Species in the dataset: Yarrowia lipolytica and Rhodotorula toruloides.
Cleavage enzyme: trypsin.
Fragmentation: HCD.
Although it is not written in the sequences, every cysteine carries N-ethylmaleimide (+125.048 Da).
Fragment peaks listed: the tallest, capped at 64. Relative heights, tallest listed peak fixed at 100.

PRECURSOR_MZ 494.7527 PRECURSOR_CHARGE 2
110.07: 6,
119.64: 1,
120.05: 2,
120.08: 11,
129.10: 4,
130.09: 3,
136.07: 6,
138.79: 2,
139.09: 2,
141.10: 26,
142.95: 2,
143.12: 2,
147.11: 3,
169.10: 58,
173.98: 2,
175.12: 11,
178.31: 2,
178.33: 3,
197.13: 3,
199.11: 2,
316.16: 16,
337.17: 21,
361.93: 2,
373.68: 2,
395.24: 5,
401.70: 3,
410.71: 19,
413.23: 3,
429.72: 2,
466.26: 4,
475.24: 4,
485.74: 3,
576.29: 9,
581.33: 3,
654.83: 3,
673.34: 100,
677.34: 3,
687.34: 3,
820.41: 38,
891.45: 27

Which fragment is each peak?
y1 +R: 175.12
y3 +YH: 475.24
y4 +T: 576.29
y5 +P: 673.34
y5^2: 337.17
y6 +F: 820.41
y6^2: 410.71
y7 +A: 891.45
b2 +PA: 169.10
b3 +F: 316.16
y6-H2O^2: 401.70
a2: 141.10
precursor-H2O^2: 485.74
internal PT: 199.11
Imm-H: 110.07
Imm-F: 120.08
Imm-Y: 136.07

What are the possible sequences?
#1 PAFPTYHR, probability 99%

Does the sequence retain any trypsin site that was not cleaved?
Count: 0.

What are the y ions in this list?
y1, y3, y4, y5, y6 and y7.